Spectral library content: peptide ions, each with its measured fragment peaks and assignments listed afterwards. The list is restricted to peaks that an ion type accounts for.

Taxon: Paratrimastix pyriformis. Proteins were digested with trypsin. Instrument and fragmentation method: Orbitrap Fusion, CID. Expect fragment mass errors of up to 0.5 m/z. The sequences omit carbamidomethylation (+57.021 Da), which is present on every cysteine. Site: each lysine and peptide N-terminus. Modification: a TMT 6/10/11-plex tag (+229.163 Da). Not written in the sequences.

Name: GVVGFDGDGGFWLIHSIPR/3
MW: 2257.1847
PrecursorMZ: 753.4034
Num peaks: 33
272.21 290 y2+
305.38 146 y5++
385.28 134 y3+
472.25 729 y4+
485.35 213 b3+
511.53 197 y8++
542.26 136 b4+
545.62 191 b10++
584.90 242 y9++
609.32 999 y5+
610.31 352 y5+ 13C
642.01 562 y11++
689.40 173 b5+
712.54 570 b12++
722.43 702 y6+
723.41 248 y6+ 13C
727.94 401 y13++
804.37 376 b6+
805.43 125 b6+ 13C
835.56 471 y7+
836.70 160 y7+ 13C
894.22 451 b15++
928.63 175 b16-H2O++ or y17-NH3++
937.72 486 b16++
976.39 448 b8+
977.48 162 b8+ 13C
994.37 280 b17++
1021.56 339 y8+
1022.62 194 y8+ 13C
1090.52 428 b10+
1091.52 312 b10+ 13C
1237.67 468 b11+
1238.70 430 b11+ 13C
Certainty: very high

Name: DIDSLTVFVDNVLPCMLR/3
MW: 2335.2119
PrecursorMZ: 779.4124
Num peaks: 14
560.93 335 b8++
579.21 82 y4+
610.34 287 b9++
660.39 51 b4+
676.28 999 y5+
677.23 522 y5+ 13C
765.57 132 b12-H2O++
789.33 363 y6+
831.03 762 b13++
973.50 368 b7+
974.44 250 b7+ 13C
1100.45 66 y9-NH3+
1120.67 67 b8+
1219.73 65 b9+
Certainty: very high

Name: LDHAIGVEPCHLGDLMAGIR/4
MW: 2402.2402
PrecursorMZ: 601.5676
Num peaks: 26
298.26 343 b3++
333.75 390 b4++
390.37 171 b5++
418.91 191 b6++
458.28 203 b2+
468.47 74 b7++
487.14 233 b11+++
524.71 197 b12+++
533.04 228 b8++ or y10-H2O++
542.02 65 y10++
547.35 55 y5+
580.21 51 y16+++
582.17 161 b14+++
595.41 144 b3+
660.32 81 y6+
661.56 158 b10++ or y12-H2O++
666.40 121 b4+
670.59 453 y12++
725.85 93 y13-H2O++
729.87 55 b11++
784.49 68 y14++
813.29 999 y15++
832.44 233 y8+
833.49 101 y8+ 13C
869.26 173 y16++
945.57 69 y9+
Certainty: very high

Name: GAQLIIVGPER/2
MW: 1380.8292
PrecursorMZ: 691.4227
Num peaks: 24
287.16 145 b1+
330.32 95 a2+
358.21 175 b2+
384.20 116 y3-NH3+
458.30 458 y4+ or a3+
486.29 437 b3+
540.18 140 y5-NH3+
557.36 289 y5+
571.33 105 a4+
599.33 608 b4+
653.46 102 y6-NH3+
670.38 682 y6+
682.55 343 p-H2O++
684.52 75 a5+
712.37 837 b5+
713.48 56 b5+ 13C
783.41 317 y7+
825.46 901 b6+
896.48 338 y8+
924.66 999 b7+
981.69 350 b8+
1024.70 259 y9+
1095.65 116 y10+
1207.95 318 b10+
Certainty: very high

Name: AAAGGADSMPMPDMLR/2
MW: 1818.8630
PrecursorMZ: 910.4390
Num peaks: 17
301.15 101 b1+
372.26 157 b2+
419.41 306 y3+
443.30 127 b3+
500.31 112 b4+
631.23 124 y5+
743.31 753 b7+
830.30 157 b8+
859.39 444 y7+
901.34 260 p-H2O++
961.39 418 b9+
1077.59 999 y9+
1189.59 204 b11+
1377.61 231 y13+
1401.62 204 b13+
1448.65 162 y14+
1519.74 221 y15+
Certainty: very high